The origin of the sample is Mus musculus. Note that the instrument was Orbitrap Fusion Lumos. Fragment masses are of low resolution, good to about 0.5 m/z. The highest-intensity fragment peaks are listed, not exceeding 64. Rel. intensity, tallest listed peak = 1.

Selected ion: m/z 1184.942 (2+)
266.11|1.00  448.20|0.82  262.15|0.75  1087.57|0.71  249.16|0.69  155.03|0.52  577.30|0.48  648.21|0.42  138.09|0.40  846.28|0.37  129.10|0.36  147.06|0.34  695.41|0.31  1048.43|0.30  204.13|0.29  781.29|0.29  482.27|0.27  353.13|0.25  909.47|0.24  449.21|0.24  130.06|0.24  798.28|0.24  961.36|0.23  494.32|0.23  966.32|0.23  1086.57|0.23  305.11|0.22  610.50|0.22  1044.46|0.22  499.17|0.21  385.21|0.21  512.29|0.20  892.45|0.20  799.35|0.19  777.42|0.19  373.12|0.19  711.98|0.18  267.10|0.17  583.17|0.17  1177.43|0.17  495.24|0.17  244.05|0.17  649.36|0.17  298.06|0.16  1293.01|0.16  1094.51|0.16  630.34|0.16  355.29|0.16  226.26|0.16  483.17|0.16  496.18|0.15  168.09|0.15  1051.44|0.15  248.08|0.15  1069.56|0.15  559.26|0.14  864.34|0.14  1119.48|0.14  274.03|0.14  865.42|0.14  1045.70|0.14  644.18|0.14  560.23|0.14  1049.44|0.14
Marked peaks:
y1-H2O 129.10
y1 147.06
b2-H2O 248.08
b2-NH3 249.16
y2 262.15
b2 266.11
b3 353.13
y3-H2O 373.12
y4 448.20
y4 isotope 449.21
b4 482.27
y5-H2O 559.26
y5 577.30
y6 648.21
y6 isotope 649.36
y7 777.42
b7 781.29
y8 864.34
b8 909.47
y9-H2O or b17^2+ 961.36
b9 966.32
y10-H3PO4 1048.43
y10-H3PO4 isotope 1049.44
b10 1094.51
y11-H3PO4 1177.43
Proposed sequence: HQSEQGNQGQES(ph)DSEAEGEDK 75% / HQSEQGNQGQESDS(ph)EAEGEDK 25%
Taxon: Mus musculus